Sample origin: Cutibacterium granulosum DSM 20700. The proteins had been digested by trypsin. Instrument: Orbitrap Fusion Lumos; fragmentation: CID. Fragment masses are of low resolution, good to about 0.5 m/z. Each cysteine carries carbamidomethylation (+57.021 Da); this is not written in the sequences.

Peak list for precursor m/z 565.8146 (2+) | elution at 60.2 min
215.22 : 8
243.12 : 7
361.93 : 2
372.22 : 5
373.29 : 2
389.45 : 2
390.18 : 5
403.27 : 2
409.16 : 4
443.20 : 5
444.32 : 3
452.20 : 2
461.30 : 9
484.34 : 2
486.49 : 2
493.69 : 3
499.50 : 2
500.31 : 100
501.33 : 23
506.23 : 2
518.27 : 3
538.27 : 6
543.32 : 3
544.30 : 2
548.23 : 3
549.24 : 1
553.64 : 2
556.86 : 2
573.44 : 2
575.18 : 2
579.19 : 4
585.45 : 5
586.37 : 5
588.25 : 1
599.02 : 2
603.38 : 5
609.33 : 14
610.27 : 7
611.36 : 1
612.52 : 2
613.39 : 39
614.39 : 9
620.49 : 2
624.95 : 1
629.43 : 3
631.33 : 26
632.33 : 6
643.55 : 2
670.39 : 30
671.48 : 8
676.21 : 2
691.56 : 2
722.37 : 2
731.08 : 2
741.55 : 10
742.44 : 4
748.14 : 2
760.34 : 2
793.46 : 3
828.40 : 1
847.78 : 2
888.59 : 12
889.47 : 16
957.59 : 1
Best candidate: ELFAGIPLDR
ID confidence: 99%
Precursor mass error: +1.3 ppm
Intensity explained: 66%
Bonds covered: 6 of 9
Protein's organism: Cutibacterium granulosum
Residues whose order the peaks leave open: E1-L2, L8-R10
Annotation:
- 215.22: a(2)
- 243.12: b(2)
- 372.22: b(3)-H2O
- 390.18: b(3)
- 403.27: y(3)
- 443.20: b(4)-H2O
- 461.30: b(4)
- 500.31: y(4)
- 518.27: b(5)
- 556.86: parent-H2O(2+)
- 603.38: a(6)
- 613.39: y(5)
- 614.39: y(5) M+1
- 631.33: b(6)
- 632.33: b(6) M+1
- 670.39: y(6)
- 671.48: y(6) M+1
- 741.55: y(7)
- 742.44: y(7) M+1
- 888.59: y(8)